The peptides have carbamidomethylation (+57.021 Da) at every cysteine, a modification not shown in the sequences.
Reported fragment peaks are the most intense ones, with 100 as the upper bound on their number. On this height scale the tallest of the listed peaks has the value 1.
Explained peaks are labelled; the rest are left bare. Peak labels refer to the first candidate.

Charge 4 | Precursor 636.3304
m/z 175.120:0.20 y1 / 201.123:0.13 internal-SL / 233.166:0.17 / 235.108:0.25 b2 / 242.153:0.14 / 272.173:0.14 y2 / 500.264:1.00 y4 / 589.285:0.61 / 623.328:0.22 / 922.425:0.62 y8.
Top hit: YAVAIGSLCALSTSLLGSMFPMPR
Confidence: tentative
Precursor neutral mass: 2541.292 Da

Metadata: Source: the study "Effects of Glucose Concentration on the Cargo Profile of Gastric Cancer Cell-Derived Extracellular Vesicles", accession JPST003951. The sample originates from Mus musculus. Conditions of this sample: strain: GAN-KP gastric cancer cells; material: extracellular vesicles from conditioned medium. Proteolysis: trypsin. Analysis was carried out on Q Exactive.